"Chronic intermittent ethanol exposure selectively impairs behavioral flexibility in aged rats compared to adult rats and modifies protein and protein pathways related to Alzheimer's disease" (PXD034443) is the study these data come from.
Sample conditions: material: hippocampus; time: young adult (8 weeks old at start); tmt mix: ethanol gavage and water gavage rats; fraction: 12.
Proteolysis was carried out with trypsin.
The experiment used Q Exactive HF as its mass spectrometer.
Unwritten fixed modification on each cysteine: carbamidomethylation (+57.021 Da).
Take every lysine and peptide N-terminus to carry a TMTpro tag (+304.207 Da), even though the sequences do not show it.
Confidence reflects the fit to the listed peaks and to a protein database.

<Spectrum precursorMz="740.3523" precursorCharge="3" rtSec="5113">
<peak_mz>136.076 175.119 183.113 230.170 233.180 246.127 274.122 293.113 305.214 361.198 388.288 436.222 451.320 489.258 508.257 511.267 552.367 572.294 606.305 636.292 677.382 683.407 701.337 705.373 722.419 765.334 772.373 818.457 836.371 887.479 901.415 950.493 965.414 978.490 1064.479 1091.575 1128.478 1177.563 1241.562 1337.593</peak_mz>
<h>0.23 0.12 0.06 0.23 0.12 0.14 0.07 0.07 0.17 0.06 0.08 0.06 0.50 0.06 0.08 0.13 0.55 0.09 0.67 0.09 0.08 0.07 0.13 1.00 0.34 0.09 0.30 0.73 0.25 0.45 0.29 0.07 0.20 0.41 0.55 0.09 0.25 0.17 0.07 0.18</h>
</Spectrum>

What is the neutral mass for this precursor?
By the relation M = (m/z − 1.00728) × 3, M is 2218.035 Da.

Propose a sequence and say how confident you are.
{"EGDVICIYEAEM(ox)QWR": "99%"}

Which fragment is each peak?
b4+ 705.37 | b5+ 818.46 | b3+ 606.31 | y8-CH4SO+ 1064.48 | b6+ 978.49 | y6-CH4SO+ 772.37 | y7-CH4SO+ 901.42 | y8+ 1128.48 | y6+ 836.37 | Y immonium 136.08 | y7+ 965.41 | y10-CH4SO+ 1337.59 | y9-CH4SO+ 1177.56 | tag ion 305.21 | int(IC-CO) 246.13 | y5-CH4SO+ 701.34 | y1+ 175.12 | y5+ 765.33 | b7+ 1091.58 | y4-CH4SO+ 572.29 | y4+ 636.29 | a4+ 677.38 | a6+ 950.49 | int(IC) 274.12 | y9+ 1241.56 | int(YE) 293.11 | y2+ 361.20 | y3+ 489.26

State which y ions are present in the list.
y1, y2, y3, y4, y5, y6, y7, y8 and y9.

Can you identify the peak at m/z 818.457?
Ion b5+ is the peak at m/z 818.457: the first 5 residues (EGDVI), charge 1+.

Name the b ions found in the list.
b3, b4, b5, b6 and b7.